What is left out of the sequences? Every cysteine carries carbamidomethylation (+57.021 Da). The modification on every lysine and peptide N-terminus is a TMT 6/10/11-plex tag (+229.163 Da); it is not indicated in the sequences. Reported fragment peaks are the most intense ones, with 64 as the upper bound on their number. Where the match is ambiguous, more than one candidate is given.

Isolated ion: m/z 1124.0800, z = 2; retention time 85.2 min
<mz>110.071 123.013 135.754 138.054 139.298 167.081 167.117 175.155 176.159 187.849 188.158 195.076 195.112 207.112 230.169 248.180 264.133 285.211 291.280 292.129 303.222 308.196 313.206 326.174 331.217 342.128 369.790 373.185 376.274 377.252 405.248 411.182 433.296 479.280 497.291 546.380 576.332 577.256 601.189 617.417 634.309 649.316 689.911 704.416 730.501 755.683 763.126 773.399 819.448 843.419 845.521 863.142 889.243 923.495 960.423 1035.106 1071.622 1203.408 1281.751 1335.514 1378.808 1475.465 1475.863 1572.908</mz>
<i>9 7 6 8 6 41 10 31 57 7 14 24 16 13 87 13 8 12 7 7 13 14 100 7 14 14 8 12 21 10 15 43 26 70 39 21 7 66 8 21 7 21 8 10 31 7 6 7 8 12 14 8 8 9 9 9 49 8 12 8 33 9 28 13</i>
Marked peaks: 230.169 intact tag | 577.256 b3-H3PO4 | 1071.622 y8 | 411.182 b1 | 1378.808 y11 | 730.501 y5 | 1475.863 y12 | 433.296 y2 | 617.417 y4 | 376.274 y1 | 649.316 internal PPIPED | 546.380 y3 | 405.248 internal PPPI | 308.196 internal PPI | 342.128 internal PED | 845.521 y6 | 1572.908 y13 | 1281.751 y10 | 689.911 y11^2
Best match: T[Phospho]PS[Phospho]PPPPIPEDIALGK, secure, 99%
Modifications: phosphorylation on T1 and phosphorylation on S3
Formula: C91[13C]8H163N19[15N]2O33P2
Mass error: +2.1 ppm
Intensity explained: 43%
Protein match: Zinc finger CCCH domain-containing protein 13 (ZC3H13, Q5T200)
Residues: 263-278
Taxon: Homo sapiens
Measured neutral mass: 2246.145 Da
Order not fixed by the main ion series: P2-S3, P7-I8, P9-E10

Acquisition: Sample organism: Homo sapiens. The sample: strain: KKU-100; material: biliary tract cancer cells; extract: IMAC phosphopeptide enrichment. Peptides were produced with trypsin as the protease. The instrument in this experiment was Q Exactive.